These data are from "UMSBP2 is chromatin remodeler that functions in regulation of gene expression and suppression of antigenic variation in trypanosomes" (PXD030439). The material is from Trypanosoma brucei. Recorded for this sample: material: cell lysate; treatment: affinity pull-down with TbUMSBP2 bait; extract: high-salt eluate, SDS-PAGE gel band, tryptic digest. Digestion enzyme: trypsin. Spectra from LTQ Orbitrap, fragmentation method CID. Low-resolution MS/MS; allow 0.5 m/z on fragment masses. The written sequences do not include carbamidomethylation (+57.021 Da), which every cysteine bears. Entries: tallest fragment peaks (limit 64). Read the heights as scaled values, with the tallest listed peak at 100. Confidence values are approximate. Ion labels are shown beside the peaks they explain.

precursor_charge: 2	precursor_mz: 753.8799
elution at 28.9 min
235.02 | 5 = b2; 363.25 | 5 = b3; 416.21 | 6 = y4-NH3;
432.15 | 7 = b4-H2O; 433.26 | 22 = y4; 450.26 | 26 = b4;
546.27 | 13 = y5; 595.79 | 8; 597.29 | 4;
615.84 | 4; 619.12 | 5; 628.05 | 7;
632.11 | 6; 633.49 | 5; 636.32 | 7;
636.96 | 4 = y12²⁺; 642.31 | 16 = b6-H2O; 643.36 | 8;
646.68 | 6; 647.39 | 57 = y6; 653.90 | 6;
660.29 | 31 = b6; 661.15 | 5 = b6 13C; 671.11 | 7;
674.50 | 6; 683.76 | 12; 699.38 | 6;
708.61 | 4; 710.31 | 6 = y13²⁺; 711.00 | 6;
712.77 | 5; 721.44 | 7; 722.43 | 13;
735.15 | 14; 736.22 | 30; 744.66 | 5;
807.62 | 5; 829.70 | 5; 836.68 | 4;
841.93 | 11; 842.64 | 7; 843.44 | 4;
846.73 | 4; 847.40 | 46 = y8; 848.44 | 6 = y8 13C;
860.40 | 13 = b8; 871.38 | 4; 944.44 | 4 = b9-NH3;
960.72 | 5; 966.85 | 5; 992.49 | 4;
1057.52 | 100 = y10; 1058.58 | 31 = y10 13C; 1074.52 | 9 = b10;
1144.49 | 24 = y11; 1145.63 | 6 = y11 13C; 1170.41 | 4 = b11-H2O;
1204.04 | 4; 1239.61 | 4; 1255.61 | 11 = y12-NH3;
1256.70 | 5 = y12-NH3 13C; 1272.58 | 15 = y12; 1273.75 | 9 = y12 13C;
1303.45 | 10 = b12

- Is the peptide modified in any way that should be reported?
  Yes, specifically oxidation on M2.

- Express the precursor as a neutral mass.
  Computed: 1505.745 Da. Method: (m/z − 1.00728) × 2.

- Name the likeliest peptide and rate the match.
  * SM(+15.99)QSPISITLNDGK | near certain, 99%

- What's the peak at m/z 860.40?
  The signal at m/z 860.40 is annotated b8: the first 8 residues (SMQSPISI), charge 1+.

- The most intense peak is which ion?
  The ion y10 accounts for m/z 1057.52: the last 10 residues (PISITLNDGK), charge 1+.

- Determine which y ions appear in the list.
  y4, y5, y6, y8, y10, y11, y12 and y13.